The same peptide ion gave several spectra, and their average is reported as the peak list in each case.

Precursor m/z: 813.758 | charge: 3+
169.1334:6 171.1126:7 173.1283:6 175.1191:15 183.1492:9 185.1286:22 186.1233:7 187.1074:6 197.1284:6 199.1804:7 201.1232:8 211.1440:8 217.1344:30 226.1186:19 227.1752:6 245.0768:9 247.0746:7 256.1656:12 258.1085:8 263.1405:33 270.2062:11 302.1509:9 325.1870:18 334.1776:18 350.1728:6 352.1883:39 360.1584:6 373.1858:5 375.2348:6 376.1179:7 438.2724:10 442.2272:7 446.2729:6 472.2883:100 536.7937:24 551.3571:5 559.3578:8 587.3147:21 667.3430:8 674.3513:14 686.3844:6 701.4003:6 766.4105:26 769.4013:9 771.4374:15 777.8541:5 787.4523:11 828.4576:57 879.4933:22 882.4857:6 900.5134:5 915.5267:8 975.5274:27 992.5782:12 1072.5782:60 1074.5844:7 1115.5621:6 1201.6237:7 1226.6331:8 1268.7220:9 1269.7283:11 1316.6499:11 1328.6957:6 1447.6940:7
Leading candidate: ALAADPQVLLMDEPFGALDPVTR
Est. probability: 0.99
Modifications: none
Calculated mass: 2438.2515 Da
Intensity explained: 66%
Backbone bonds with an ion: 17 of 22
From protein: Glycine betaine uptake system ATP-binding protein YehX (yehX, P33360)
Protein positions: 148-170
Residues whose order the peaks leave open: A1-L2, A4-D5, P6-Q7, A17-L18, V21-T22
Peaks accounted for: 175.1191 (y1), 375.2348 (y3), 472.2883 (y4), 587.3147 (y5), 771.4374 (y7), 828.4576 (y8), 975.5274 (y9), 1072.5782 (y10), 536.7937 (y10 2+), 1201.6237 (y11), 1316.6499 (y12), 1447.6940 (y13), 185.1286 (b2), 256.1656 (b3), 442.2272 (b5), 667.3430 (b7), 766.4105 (b8), 879.4933 (b9), 992.5782 (b10), 169.1334 (int PV-CO), 173.1283 (int VT-CO), 197.1284 (int PV), 199.1804 (int LL-CO), 201.1232 (int VT), 226.1186 (int PQ), 227.1752 (int LL), 245.0768 (int DE), 247.0746 (int MD), 258.1085 (int AAD), 302.1509 (int PFG), 325.1870 (int PQV), 360.1584 (int LMD), 373.1858 (int PFGA), 376.1179 (int MDE), 438.2724 (int PQVL), 551.3571 (int PQVLL)

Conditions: The sample analysed here came from Escherichia coli. MS/MS fragmentation: HCD.